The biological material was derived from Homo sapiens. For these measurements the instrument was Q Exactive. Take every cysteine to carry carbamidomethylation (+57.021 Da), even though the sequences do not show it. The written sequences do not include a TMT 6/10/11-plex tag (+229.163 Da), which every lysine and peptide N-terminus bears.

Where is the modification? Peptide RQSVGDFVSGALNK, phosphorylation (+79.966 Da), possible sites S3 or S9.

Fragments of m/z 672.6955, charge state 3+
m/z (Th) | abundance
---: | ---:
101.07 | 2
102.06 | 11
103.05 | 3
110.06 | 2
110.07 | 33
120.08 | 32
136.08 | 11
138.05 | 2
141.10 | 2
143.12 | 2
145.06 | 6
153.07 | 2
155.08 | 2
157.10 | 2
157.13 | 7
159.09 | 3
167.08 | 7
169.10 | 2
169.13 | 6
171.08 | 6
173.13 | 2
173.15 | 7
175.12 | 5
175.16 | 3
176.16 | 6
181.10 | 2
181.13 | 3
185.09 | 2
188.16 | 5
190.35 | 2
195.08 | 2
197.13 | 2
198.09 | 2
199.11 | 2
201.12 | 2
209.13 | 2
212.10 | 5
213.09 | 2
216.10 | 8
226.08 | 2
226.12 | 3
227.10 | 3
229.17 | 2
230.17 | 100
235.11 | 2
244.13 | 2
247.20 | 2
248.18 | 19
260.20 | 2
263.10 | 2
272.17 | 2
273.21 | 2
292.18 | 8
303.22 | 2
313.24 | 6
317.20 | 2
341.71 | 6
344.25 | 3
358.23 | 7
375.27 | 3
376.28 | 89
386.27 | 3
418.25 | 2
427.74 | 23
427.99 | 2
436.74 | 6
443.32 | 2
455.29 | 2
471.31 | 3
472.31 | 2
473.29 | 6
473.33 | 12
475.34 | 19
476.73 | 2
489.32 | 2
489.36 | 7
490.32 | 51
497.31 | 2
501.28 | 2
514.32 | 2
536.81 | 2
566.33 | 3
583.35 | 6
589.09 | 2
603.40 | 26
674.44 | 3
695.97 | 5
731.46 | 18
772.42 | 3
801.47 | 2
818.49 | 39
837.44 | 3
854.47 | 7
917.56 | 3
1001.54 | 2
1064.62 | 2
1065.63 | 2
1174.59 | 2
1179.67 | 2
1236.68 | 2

S3 carries the modification: RQS(ph)VGDFVSGALNK. Putting the modification on S3 matches y6+ at 818.49, y7+ at 917.56 and y10+ at 1236.68; putting it on S9 does not.

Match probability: 99%
Peak assignments: y1+ 376.28, y2+ 490.32, y3+ 603.40, y4+ 674.44, y5+ 731.46, y6+ 818.49, y7+ 917.56, y8+ 1064.62, y9+ 1179.67, y10+ 1236.68, b1+ 386.27, b2+ 514.32, b6++ 476.73, y2-H2O+ 472.31, y2-NH3+ 473.29, y6-NH3+ 801.47, b2-NH3+ 497.31, b3-H3PO4+ 583.35, b3-H3PO4++ 292.18, b4-H3PO4++ 341.71, b6-H3PO4+ 854.47, b6-H3PO4++ 427.74, b7-H3PO4+ 1001.54, b7-H3PO4++ 501.28, internal SG 145.06, internal VG 157.10, internal SGA-H2O 198.09, internal SGA 216.10, internal VSG-H2O 226.12, internal DF-CO 235.11, internal VSG 244.13, internal DF 263.10, imm. Q 101.07, imm. F 120.08, cleaved tag 230.17, y8+ isotope 1065.63